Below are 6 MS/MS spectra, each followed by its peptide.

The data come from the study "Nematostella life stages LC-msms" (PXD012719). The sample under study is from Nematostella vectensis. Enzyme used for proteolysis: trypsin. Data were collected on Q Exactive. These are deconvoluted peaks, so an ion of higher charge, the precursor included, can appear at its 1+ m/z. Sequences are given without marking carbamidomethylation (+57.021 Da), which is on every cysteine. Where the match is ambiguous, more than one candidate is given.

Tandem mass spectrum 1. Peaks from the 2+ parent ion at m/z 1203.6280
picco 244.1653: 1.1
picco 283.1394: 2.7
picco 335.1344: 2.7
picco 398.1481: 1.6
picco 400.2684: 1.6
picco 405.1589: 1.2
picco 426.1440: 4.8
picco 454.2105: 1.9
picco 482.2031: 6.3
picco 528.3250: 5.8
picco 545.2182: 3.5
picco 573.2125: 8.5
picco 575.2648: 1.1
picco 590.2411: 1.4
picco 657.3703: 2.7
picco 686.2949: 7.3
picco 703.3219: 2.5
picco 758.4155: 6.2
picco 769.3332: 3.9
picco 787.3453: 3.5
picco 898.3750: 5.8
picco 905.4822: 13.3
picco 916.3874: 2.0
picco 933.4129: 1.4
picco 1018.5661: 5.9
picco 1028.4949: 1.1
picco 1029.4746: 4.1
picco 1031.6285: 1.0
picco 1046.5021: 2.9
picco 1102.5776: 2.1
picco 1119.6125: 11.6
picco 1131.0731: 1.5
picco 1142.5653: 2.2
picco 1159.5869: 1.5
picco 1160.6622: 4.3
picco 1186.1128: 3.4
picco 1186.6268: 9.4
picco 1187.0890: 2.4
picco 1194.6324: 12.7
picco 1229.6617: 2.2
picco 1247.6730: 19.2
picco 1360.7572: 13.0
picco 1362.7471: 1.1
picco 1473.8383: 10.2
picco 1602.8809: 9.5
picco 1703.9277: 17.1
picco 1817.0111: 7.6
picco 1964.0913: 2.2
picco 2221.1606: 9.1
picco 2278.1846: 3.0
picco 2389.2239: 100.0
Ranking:
1. QGPCFLTELIQTIFTEQRPK, 0.99
Matched intensity: 53%; Cleavages seen: 18 of 19; Precursor neutral mass: 2405.241 Da
Interpreted peaks: {"y10+": 1247.6730, "y14+": 1703.9277, "y7+": 905.4822, "y11+": 1360.7572, "y9+": 1119.6125, "y12+": 1473.8383, "y13+": 1602.8809, "y18+": 2221.1606, "b5-NH3+": 573.2125, "y15+": 1817.0111, "b6-NH3+": 686.2949, "y6+": 758.4155, "y8+": 1018.5661, "y4+": 528.3250, "b4-NH3+": 426.1440, "b9-NH3+": 1029.4746, "b7-NH3+": 787.3453, "y19+": 2278.1846, "b9+": 1046.5021, "y5+": 657.3703, "b3+": 283.1394, "b6+": 703.3219, "y10-H2O+": 1229.6617, "y16+": 1964.0913, "y9-NH3+": 1102.5776, "b8-NH3+": 916.3874, "y3+": 400.2684, "b10+": 1159.5869, "b5+": 590.2411, "b8+": 933.4129, "int. PCF": 405.1589, "b9-H2O+": 1028.4949, "y2+": 244.1653}

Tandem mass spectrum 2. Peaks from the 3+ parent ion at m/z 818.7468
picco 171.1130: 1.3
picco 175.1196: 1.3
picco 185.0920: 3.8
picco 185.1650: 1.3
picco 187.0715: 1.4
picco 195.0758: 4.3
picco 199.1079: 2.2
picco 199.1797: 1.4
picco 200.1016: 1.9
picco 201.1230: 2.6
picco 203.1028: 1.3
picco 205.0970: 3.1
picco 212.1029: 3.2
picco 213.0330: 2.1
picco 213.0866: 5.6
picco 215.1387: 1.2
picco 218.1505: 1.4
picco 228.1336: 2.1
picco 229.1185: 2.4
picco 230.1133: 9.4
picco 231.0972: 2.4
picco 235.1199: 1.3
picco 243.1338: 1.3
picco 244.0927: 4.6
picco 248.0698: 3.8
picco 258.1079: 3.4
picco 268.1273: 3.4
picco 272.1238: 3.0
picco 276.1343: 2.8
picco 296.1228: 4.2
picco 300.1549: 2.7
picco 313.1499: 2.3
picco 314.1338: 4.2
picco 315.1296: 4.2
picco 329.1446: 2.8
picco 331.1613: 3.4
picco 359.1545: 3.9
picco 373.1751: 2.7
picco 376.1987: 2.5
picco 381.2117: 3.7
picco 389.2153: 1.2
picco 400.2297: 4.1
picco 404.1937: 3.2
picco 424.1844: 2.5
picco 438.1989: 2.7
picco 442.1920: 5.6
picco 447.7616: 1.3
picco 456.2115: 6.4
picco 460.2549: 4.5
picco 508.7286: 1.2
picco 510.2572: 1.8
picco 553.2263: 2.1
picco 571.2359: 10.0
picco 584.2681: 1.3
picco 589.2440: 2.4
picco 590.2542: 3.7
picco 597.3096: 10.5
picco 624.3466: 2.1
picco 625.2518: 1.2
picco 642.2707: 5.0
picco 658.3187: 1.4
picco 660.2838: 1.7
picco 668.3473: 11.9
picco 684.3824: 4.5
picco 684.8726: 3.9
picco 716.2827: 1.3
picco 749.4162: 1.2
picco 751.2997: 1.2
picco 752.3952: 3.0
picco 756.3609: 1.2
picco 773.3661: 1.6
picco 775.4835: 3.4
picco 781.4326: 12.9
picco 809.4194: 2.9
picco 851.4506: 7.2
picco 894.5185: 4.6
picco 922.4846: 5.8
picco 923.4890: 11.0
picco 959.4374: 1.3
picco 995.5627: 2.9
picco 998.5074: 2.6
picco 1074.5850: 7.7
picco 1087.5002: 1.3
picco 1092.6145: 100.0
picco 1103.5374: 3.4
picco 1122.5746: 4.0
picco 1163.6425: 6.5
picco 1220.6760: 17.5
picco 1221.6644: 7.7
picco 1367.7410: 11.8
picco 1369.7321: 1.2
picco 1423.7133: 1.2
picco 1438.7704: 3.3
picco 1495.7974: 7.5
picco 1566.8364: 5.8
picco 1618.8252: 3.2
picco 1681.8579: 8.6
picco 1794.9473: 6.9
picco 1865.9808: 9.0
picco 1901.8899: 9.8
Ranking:
1. ETTQEALDAGAFGAPTIIAHANGAK, 0.99
Matched intensity: 68%; Cleavages seen: 19 of 24; Precursor neutral mass: 2453.219 Da
Interpreted peaks: {"y11+": 1092.6145, "y13+": 1220.6760, "y8+": 781.4326, "y7+": 668.3473, "y14+": 1367.7410, "y6+": 597.3096, "b5-H2O+": 571.2359, "int. TQ": 230.1133, "y20+": 1865.9808, "y18+": 1681.8579, "y16+": 1495.7974, "y19+": 1794.9473, "y12+": 1163.6425, "y17+": 1566.8364, "b2-H2O+": 213.0866, "b4-H2O+": 442.1920, "b6-H2O+": 642.2707, "int. DAG": 244.0927, "y9+": 894.5185, "y14++": 684.3824, "y5+": 460.2549, "int. DAGA": 315.1296, "b3-H2O+": 314.1338, "int. TQE": 359.1545, "int. QE": 258.1079, "int. TTQ": 331.1613, "y15+": 1438.7704, "int. TQ-H2O": 212.1029, "int. FG": 205.0970, "y10+": 995.5627, "int. QEA": 329.1446, "int. GAF": 276.1343, "int. ALD": 300.1549, "y2-NH3+": 201.1230, "b2+": 231.0972, "int. LD": 229.1185, "b5+": 589.2440, "int. TTQ-H2O": 313.1499, "int. PT": 199.1079, "int. AGA": 200.1016, "b6+": 660.2838, "b7+": 773.3661, "int. DA": 187.0715, "y2+": 218.1505, "y9++": 447.7616, "b11+": 1087.5002, "b9+": 959.4374, "a2+": 203.1028, "int. PT-CO": 171.1130, "int. TI": 215.1387, "y4+": 389.2153}

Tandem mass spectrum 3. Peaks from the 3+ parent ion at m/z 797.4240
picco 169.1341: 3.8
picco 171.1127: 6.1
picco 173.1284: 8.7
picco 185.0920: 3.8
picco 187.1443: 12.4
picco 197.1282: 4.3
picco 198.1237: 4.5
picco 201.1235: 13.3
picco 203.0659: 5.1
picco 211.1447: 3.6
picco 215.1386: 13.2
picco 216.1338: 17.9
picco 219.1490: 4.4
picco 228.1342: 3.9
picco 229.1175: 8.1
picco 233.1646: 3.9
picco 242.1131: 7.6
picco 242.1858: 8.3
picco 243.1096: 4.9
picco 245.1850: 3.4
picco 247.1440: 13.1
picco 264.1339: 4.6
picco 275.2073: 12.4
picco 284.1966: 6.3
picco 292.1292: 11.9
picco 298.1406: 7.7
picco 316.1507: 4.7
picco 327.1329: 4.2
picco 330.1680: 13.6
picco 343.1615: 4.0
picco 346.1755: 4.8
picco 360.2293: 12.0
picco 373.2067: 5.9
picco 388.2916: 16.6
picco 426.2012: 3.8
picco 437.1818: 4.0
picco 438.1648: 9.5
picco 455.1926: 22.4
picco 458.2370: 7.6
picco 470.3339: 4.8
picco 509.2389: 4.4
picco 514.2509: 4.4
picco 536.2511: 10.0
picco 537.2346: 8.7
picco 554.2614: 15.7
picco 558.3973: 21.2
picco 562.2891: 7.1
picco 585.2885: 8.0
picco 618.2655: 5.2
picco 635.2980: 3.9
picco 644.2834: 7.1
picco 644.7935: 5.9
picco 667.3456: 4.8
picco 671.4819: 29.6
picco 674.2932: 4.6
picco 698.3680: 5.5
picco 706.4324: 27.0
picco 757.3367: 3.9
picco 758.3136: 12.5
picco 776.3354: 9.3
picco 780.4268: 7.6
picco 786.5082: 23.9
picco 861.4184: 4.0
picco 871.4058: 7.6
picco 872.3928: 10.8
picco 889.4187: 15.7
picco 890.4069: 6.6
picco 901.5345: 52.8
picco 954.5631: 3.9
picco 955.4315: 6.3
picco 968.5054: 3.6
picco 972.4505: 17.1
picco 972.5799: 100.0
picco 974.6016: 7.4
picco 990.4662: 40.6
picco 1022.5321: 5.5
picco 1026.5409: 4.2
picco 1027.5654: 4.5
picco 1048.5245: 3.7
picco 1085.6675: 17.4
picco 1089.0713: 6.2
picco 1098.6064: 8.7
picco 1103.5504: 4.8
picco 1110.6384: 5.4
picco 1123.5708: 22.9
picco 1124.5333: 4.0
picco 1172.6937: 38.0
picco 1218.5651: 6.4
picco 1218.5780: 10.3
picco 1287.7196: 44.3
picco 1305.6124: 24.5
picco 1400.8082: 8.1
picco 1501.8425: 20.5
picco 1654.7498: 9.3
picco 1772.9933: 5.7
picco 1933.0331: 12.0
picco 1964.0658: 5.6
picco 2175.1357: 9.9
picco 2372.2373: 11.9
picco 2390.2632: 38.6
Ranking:
1. SKNQCGTITLDSLADDLGILKK, 0.99
Matched intensity: 65%; Cleavages seen: 16 of 21; Precursor neutral mass: 2389.250 Da
Interpreted peaks: {"y9+": 972.5799, "y8+": 901.5345, "y12+": 1287.7196, "b9+": 990.4662, "precursor+": 2390.2632, "y11+": 1172.6937, "y6+": 671.4819, "b12+": 1305.6124, "y7+": 786.5082, "y5+": 558.3973, "y14+": 1501.8425, "b2+": 216.1338, "b9-H2O+": 972.4505, "y3+": 388.2916, "b8+": 889.4187, "int. TLD": 330.1680, "int. SL": 201.1235, "int. TI": 215.1386, "y2+": 275.2073, "int. TI-CO": 187.1443, "y18+": 1933.0331, "b8-NH3+": 872.3928, "b11+": 1218.5780, "y20+": 2175.1357, "b7+": 776.3354, "int. SL-CO": 173.1284, "int. LK": 242.1858, "y13+": 1400.8082, "int. LD": 229.1175, "int. LDS-H2O": 298.1406, "b8-H2O+": 871.4058, "b4+": 458.2370, "int. LGI": 284.1966, "int. LG": 171.1127, "b12-NH3++": 644.7935, "int. GTIT": 373.2067, "y17+": 1772.9933, "y19-NH3++": 1022.5321, "b5+": 618.2655, "int. DS": 203.0659, "int. NQ": 243.1096, "b10+": 1103.5504, "int. LDS": 316.1507, "b2-H2O+": 198.1237, "int. TI-H2O": 197.1282, "a8+": 861.4184, "y9-H2O+": 954.5631}

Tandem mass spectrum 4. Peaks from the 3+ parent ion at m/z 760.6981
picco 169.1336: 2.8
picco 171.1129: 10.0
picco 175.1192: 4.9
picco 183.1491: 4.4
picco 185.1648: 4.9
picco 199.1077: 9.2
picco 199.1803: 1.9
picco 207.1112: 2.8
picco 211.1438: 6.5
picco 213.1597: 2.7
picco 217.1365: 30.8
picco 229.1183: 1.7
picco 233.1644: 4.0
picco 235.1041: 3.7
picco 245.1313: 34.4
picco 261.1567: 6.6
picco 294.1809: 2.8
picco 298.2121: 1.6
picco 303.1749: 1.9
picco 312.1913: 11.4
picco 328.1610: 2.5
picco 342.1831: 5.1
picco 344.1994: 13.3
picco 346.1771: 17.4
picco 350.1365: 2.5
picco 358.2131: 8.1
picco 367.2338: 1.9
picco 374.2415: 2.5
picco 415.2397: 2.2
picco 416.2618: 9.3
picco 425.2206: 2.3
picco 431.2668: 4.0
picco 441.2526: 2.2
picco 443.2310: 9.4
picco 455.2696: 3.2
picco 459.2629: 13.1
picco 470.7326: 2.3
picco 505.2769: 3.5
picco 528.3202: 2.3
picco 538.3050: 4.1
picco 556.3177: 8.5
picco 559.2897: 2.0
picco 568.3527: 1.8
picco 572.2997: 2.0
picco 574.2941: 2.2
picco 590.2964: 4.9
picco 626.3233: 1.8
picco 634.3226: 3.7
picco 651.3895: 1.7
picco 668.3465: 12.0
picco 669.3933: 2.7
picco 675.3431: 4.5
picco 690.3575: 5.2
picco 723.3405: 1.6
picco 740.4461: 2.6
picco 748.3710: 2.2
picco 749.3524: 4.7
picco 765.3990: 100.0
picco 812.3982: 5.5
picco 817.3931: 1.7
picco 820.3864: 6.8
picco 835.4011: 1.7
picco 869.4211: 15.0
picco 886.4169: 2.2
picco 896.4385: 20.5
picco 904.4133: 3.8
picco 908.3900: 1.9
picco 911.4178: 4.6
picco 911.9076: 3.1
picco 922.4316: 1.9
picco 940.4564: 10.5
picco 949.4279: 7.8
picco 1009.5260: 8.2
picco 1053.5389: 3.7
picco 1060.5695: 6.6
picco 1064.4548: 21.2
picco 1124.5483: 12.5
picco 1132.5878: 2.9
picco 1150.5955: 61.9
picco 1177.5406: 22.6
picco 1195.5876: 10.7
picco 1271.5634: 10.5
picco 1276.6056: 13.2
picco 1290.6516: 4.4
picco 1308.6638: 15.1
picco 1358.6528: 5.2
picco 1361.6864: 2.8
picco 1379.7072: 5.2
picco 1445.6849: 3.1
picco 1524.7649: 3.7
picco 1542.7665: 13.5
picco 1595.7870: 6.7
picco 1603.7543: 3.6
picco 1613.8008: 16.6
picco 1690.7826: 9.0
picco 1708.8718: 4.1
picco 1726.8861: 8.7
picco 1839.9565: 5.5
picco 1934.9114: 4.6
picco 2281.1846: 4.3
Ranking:
1. TPFLMSGTSYADLMPHDLQR, 0.99
Matched intensity: 38%; Cleavages seen: 16 of 19; Precursor neutral mass: 2279.072 Da
Interpreted peaks: {"y6+": 765.3990, "y7+": 896.4385, "b3+": 346.1771, "b4+": 459.2629, "y9+": 1124.5483, "y5+": 668.3465, "y10+": 1195.5876, "b12+": 1271.5634, "a2+": 171.1129, "y3+": 416.2618, "b2+": 199.1077, "y15+": 1690.7826, "y8+": 1009.5260, "int. PFL": 358.2131, "y11+": 1358.6528, "int. LMP": 342.1831, "b5+": 590.2964, "y1+": 175.1192, "y17+": 1934.9114, "y16++": 911.4178, "a4+": 431.2668, "y14+": 1603.7543, "y12+": 1445.6849, "int. YAD": 350.1365, "b4-H2O+": 441.2526, "y6-NH3+": 748.3710, "b9+": 922.4316, "y2+": 303.1749, "b8+": 835.4011, "b8-H2O+": 817.3931, "y12++": 723.3405}

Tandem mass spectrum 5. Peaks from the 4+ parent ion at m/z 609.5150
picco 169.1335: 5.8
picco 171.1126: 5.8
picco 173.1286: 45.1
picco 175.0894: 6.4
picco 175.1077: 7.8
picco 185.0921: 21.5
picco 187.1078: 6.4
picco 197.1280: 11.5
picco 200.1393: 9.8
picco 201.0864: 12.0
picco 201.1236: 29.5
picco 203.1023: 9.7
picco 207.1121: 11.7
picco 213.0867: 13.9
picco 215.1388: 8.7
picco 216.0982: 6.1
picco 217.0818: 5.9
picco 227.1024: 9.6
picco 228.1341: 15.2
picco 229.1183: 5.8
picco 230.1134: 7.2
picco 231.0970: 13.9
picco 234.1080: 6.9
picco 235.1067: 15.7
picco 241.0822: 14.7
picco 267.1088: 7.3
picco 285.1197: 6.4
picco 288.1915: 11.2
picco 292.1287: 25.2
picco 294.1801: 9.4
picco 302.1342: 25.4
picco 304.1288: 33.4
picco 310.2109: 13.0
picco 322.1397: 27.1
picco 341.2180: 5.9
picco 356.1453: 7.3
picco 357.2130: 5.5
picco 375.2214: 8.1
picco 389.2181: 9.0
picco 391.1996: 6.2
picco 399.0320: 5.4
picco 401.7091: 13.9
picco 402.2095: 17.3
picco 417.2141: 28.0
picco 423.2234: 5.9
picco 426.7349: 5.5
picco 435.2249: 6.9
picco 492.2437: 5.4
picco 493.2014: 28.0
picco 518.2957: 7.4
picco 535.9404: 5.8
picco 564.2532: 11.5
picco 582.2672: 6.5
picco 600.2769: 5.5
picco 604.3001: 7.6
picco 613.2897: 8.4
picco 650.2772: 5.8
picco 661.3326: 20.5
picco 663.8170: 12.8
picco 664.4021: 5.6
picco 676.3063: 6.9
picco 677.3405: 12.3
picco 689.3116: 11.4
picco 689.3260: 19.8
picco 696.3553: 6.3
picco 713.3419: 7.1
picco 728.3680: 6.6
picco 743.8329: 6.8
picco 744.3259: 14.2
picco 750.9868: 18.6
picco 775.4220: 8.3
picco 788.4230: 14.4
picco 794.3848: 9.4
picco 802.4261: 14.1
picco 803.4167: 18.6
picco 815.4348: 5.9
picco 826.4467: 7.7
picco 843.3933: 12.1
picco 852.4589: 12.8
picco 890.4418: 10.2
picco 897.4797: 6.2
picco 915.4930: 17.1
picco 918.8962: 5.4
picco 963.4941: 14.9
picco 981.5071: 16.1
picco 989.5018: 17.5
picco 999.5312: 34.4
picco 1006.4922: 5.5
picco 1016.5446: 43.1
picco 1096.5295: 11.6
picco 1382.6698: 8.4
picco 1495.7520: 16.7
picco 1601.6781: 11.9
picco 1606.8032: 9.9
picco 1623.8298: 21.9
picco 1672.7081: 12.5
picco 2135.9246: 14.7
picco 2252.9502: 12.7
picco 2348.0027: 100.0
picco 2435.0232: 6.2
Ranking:
1. SPDGDKYADCTEDEGMKELFK, 0.99
Matched intensity: 23%; Cleavages seen: 13 of 20; Precursor neutral mass: 2434.031 Da
Interpreted peaks: {"y20+": 2348.0027, "b2+": 185.0921, "y19+++": 750.9868, "y8+": 981.5071, "y8-H2O+": 963.4941, "y18+": 2135.9246, "y7+": 852.4589, "y11++": 663.8170, "y14+": 1672.7081, "y13+": 1601.6781, "y9+": 1096.5295, "y2+": 294.1801, "y6-H2O++": 389.2181, "y10++": 613.2897, "y4-H2O+": 518.2957, "y12++": 743.8329, "precursor+": 2435.0232, "y5+": 664.4021, "y7++": 426.7349}

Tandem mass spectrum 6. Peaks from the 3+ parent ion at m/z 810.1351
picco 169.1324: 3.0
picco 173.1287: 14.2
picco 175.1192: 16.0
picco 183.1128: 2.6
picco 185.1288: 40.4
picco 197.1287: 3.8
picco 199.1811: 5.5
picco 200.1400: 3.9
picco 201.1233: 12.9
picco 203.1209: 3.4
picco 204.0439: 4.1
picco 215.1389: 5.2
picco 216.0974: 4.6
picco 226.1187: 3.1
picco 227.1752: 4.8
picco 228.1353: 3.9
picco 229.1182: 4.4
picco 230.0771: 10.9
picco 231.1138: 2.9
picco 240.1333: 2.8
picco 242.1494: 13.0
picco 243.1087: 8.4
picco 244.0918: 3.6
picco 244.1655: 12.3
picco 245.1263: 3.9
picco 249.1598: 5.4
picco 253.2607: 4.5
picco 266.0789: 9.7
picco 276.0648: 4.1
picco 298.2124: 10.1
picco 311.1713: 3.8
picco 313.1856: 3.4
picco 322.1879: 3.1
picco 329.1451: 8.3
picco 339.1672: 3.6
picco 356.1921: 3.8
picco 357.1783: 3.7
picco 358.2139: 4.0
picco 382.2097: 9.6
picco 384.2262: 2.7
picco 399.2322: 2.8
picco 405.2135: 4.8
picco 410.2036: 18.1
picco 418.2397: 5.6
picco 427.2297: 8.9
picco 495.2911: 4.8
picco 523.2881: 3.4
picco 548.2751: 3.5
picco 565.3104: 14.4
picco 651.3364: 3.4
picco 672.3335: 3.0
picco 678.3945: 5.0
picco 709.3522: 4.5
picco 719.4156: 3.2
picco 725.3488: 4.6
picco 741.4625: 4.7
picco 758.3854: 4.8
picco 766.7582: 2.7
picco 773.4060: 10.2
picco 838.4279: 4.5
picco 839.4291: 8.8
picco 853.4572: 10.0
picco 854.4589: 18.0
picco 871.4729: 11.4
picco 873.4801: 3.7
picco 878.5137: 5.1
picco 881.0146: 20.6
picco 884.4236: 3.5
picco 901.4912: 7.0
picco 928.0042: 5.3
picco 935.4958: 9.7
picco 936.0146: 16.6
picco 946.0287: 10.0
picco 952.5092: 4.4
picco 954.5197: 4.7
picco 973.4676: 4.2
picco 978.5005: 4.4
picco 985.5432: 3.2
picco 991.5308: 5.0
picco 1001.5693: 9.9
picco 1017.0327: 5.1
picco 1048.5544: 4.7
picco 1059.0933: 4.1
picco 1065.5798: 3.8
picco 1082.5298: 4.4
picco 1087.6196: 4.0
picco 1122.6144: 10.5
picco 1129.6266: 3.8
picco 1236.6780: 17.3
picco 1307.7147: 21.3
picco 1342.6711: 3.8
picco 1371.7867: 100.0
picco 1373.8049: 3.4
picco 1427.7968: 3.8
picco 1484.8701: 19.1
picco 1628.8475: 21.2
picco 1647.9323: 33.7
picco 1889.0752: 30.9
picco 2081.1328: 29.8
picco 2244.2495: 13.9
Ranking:
1. IAAGNLQLYLPFLLKEIEASPK, 0.99
Matched intensity: 49%; Cleavages seen: 11 of 21; Precursor neutral mass: 2427.383 Da
Interpreted peaks: {"y12+": 1371.7867, "b2+": 185.1288, "y14+": 1647.9323, "y16+": 1889.0752, "b19-NH3+": 2081.1328, "y15++": 881.0146, "y13+": 1484.8701, "b5-NH3+": 410.2036, "y20+": 2244.2495, "int. LQ": 242.1494, "y2+": 244.1655, "y20++": 1122.6144, "y7+": 773.4060, "y17++": 1001.5693, "b5+": 427.2297, "int. AGN": 243.1087, "y8+": 901.4912, "int. LL-CO": 199.1811, "int. QLY": 405.2135, "int. LL": 227.1752, "int. LPF": 358.2139, "int. NL-CO": 200.1400, "int. NL": 228.1353, "int. PF": 245.1263, "int. NLQ": 356.1921, "b6-NH3+": 523.2881, "b7-NH3+": 651.3364, "b4+": 313.1856, "a5+": 399.2322, "y4-H2O+": 384.2262}